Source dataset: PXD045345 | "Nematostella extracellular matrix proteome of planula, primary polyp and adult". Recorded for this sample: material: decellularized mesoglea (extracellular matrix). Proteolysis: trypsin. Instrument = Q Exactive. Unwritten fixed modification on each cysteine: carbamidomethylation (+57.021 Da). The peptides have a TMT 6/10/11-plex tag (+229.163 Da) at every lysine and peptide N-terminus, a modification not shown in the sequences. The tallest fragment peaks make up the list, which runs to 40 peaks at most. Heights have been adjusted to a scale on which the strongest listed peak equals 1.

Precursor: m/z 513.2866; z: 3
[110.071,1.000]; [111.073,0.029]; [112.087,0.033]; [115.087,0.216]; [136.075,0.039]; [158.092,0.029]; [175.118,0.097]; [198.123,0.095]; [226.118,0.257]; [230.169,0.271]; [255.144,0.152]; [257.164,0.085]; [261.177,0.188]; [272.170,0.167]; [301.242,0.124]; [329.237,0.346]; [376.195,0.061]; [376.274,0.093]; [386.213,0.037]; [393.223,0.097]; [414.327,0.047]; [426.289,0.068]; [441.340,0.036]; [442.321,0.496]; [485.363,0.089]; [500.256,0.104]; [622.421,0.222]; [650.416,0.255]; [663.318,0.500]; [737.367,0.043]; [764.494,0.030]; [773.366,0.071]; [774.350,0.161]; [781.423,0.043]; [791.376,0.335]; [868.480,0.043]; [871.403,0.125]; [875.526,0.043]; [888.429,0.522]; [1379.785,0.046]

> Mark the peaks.
175.12: y1, 272.17: y2, 386.21: y3, 500.26: y4, 663.32: y5, 791.38: y6, 888.43: y7, 329.24: b1, 442.32: b2, 650.42: b4, 875.53: b6, 158.09: y1-NH3, 255.14: y2-NH3, 774.35: y6-NH3, 871.40: y7-NH3, 301.24: a1, 414.33: a2, 485.36: a3, 622.42: a4, 198.12: PQ-CO internal, 226.12: PQ internal, 110.07: imm(H), 112.09: imm(R-NH3), 136.08: imm(Y), 230.17: tag ion, 111.07: imm(H) iso1

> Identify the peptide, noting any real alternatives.
VIAHPQYNNPR - 0.99